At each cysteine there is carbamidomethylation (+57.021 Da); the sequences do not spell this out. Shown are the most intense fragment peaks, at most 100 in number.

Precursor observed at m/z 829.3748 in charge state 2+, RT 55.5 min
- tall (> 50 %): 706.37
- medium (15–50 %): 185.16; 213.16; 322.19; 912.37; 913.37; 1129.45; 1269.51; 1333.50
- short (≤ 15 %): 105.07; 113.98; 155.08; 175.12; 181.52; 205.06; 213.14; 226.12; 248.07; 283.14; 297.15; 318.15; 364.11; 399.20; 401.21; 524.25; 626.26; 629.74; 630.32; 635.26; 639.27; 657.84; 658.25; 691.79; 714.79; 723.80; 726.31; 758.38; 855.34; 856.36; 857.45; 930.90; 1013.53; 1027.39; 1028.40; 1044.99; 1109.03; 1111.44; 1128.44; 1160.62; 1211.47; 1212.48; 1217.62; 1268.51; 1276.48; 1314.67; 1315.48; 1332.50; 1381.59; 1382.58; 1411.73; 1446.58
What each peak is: 175.12 y1+ | 322.19 y2+ | 524.25 y4+ | 639.27 y5+ | 726.31 y6+ | 855.34 y7+ | 912.37 y8+ | 1027.39 y9+ | 1128.44 y10+ | 1332.50 y12+ | 213.16 b2+ | 1315.48 y12-NH3+ | 658.25 y12-NH3++ | 714.79 y13-NH3++ | 185.16 a2+ | 318.15 IGM(+15.99) internal | 913.37 y8+ isotope
Proposed peptide: LVIGM(+15.99)TDGESDSDFR
Probability correct: 0.99
Not ruled out: -
PTMs: oxidation on M5
Monoisotopic mass: 1656.7301 Da
Mass error: +3.0 ppm
Share of listed intensity explained: 32%
Cleavages seen: 11 of 14
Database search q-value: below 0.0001
Source protein: Microneme protein MIC2 (MIC2, S8F9G8)
Organism: Toxoplasma gondii
Residues whose order the peaks leave open: L1-V2, G4-M5, S12-D13

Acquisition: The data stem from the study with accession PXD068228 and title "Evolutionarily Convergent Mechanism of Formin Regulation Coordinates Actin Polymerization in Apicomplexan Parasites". Sample source (organism): Toxoplasma gondii ME49. Digestion: trypsin. The peptides were measured on Orbitrap Eclipse.